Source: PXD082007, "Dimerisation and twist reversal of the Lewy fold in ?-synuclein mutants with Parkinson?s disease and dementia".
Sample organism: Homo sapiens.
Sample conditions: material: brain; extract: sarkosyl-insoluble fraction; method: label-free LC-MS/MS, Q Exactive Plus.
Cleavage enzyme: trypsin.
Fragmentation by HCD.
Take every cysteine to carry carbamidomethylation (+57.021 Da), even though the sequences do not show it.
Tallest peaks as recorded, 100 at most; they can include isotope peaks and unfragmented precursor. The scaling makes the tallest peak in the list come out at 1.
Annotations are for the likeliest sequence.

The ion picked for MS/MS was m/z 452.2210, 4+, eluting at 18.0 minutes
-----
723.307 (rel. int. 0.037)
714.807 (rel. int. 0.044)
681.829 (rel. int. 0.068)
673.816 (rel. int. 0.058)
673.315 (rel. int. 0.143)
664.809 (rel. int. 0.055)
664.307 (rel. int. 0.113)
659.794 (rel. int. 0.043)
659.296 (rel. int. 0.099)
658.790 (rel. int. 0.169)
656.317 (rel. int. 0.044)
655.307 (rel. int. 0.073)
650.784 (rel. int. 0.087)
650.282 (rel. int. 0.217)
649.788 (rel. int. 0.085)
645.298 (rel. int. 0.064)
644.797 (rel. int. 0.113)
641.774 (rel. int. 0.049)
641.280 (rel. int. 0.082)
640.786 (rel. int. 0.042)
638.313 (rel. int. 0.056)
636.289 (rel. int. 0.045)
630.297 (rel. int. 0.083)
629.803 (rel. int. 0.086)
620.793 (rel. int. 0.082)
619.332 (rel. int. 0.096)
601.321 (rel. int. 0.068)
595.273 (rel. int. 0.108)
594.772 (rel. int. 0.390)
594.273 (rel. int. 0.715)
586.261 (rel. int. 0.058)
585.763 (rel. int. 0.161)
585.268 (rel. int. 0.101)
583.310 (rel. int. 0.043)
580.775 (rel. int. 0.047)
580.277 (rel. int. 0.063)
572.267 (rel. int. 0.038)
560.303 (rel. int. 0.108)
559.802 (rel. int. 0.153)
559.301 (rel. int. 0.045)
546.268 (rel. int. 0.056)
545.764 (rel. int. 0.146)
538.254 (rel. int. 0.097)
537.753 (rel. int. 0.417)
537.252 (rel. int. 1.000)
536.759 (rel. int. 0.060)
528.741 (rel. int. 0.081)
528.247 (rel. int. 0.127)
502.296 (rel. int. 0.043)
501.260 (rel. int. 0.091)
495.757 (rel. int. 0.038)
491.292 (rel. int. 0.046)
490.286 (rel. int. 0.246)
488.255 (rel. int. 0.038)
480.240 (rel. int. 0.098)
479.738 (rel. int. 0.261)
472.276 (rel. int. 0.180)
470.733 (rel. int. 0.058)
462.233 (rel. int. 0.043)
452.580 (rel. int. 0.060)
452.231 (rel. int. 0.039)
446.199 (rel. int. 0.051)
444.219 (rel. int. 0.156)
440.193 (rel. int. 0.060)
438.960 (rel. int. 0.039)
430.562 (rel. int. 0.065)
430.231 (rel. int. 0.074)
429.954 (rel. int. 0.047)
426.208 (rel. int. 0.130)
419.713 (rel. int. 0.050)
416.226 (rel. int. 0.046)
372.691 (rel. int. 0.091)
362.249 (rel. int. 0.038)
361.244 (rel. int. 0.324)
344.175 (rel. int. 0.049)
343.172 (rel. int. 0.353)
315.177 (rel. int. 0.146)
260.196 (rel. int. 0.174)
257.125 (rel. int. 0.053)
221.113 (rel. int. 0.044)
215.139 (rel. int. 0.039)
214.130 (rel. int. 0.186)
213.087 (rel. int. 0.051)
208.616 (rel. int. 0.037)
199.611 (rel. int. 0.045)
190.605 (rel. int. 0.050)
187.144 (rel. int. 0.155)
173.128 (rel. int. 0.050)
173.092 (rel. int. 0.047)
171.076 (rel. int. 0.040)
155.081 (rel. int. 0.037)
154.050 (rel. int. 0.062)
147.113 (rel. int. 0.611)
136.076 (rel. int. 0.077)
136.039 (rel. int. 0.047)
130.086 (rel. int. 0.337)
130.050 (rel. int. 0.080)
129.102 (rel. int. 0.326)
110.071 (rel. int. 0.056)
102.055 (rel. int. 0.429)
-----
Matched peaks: 102.06 (imm(E)); 129.10 (y1-H2O); 130.09 (y1-NH3); 147.11 (y1); 187.14 (internal TI-CO); 214.13 (b2); 215.14 (internal TI); 257.13 (b5-H2O++); 260.20 (y2); 315.18 (a3); 343.17 (b3); 344.18 (b3 M+1); 361.24 (y3); 362.25 (y3 M+1); 372.69 (b7++); 416.23 (a4); 426.21 (b4-H2O); 444.22 (b4); 470.73 (b9-H2O++); 472.28 (y4-H2O); 479.74 (b9++); 480.24 (b9++ M+1); 490.29 (y4); 491.29 (y4 M+1); 528.25 (b10-H2O++); 528.74 (b10-NH3++); 537.25 (b10++); 537.75 (b10++ M+1); 538.25 (b10++ M+2); 585.27 (b11-H2O++); 585.76 (b11-NH3++); 586.26 (b11-NH3++ M+1); 594.27 (b11++); 594.77 (b11++ M+1); 595.27 (b11++ M+2); 601.32 (y5-H2O); 619.33 (y5); 629.80 (y11-NH3++); 638.31 (y11++); 649.79 (b12-H2O++); 650.28 (b12-NH3++); 650.78 (b12-NH3++ M+1); 658.79 (b12++); 659.30 (b12++ M+1); 659.79 (b12++ M+2); 673.32 (y12-NH3++); 673.82 (y12-NH3++ M+1); 681.83 (y12++); 714.81 (b13-NH3++)
Candidate: RGETSGRVDDNEETIK
Certainty: 0.99
Elemental formula: C71H120N24O31; From protein: Adenylate kinase isoenzyme 1 (AK1, P00568); Residues: 132-147; Protein's organism: Homo sapiens; Measured neutral mass: 1804.855 Da; Order taken from the database: R1-G2, G6-R7, V8-D9